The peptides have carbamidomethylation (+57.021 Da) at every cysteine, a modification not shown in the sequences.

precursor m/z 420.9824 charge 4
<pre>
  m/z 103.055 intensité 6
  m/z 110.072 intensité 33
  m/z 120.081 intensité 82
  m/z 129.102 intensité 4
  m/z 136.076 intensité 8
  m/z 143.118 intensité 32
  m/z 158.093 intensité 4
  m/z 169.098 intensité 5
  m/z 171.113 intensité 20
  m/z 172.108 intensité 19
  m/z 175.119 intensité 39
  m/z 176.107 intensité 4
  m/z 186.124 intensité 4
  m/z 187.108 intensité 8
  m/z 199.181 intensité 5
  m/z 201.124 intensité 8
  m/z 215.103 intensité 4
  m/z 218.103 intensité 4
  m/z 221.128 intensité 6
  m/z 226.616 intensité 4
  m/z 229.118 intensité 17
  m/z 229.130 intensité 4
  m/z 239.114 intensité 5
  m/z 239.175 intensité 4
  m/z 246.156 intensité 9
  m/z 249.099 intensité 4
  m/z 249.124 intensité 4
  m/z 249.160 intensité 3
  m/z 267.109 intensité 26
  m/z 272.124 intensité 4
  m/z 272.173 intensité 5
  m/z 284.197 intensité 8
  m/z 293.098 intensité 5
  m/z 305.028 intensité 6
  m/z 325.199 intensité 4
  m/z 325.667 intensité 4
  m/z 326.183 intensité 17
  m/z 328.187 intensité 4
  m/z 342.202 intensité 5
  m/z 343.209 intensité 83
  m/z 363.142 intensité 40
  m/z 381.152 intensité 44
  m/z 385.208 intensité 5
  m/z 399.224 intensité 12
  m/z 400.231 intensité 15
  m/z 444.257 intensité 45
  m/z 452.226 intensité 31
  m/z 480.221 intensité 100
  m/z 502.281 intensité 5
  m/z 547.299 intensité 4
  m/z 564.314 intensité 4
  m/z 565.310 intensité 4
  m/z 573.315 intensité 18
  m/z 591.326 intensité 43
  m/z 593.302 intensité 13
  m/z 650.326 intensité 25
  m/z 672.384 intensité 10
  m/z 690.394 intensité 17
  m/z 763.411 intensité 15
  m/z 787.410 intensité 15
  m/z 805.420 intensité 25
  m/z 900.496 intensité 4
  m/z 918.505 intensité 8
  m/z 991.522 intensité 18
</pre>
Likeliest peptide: HENVIGLLDVFTPAR, 99%
Bonds covered: 13 of 14
From protein: Mitogen-activated protein kinase 14 (MAPK14, Q16539)
Protein positions: 80-94
Species: Homo sapiens
Neutral mass: 1679.900 Da
Order taken from the database: H1-E2
Annotated peaks: y1 +R 175.119; y2 +A 246.156; y3 +P 343.209; y3^2 172.108; y4 +T 444.257; y5 +F 591.326; y6 +V 690.394; y7 +D 805.420; y8 +L 918.505; b2 +HE 267.109; b3 +N 381.152; b4 +V 480.221; b5 +I 593.302; b6 +G 650.326; b6^2 325.667; b7 +L 763.411; b9 +LD 991.522; y1-NH3 158.093; y2-NH3 229.130; y3-H2O 325.199; y3-NH3 326.183; y5-H2O 573.315; y6-H2O 672.384; y7-H2O 787.410; y8-H2O 900.496; b2-H2O 249.099; b3-H2O 363.142; a2 239.114; a4 452.226; a5 565.310; int. IG-CO 143.118; int. PA 169.098; int. IG 171.113; int. DV-CO 187.108; int. LD-CO 201.124; int. DV 215.103; int. FT-CO 221.128; int. LD 229.118; int. FT 249.124; int. IGL 284.197; int. LDV 328.187; int. LLD 342.202; int. GLLD 399.224; imm H 110.072; imm F 120.081

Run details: The sample comes from Homo sapiens. Sample conditions: material: bladder tissue; method: LC-MS/MS, Q Exactive HF. The digest was prepared with trypsin. Fragmented using HCD.